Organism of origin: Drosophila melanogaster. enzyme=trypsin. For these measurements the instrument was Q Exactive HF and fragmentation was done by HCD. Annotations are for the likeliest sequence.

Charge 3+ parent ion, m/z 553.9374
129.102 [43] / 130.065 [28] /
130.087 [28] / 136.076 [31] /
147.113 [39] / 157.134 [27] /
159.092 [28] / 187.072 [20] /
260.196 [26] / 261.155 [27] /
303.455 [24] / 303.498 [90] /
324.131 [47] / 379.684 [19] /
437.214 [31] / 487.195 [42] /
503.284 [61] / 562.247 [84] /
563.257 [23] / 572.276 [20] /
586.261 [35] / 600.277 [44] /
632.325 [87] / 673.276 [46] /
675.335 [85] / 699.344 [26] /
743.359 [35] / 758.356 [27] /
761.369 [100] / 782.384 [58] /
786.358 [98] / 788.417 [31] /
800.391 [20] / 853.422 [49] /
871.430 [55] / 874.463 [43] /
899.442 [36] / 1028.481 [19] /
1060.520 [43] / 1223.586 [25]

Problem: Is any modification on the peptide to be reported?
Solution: No, nothing to report.

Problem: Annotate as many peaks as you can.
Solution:
147.113  y1
260.196  y2
503.284  y5
632.325  y6
761.369  y7
874.463  y8
1060.520  y9
1223.586  y10
437.214  b4
600.277  b5
786.358  b6
899.442  b7
1028.481  b8
129.102  y1-H2O
130.087  y1-NH3
743.359  y7-H2O
187.072  int. DA
324.131  int. DAH
487.195  int. DAHY
136.076  immonium Y
159.092  immonium W

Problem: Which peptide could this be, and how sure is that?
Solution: IDAHYWLEEGDALK
Probability correct: 99%
Other possibilities: none
Probably co-isolated: FHTEALTALLADDNK (3+, m/z 553.62): y2 261.155, y5 562.247, b5 586.261, y6 675.335, b6 699.344, y7 788.417, b7 800.391, b8 871.430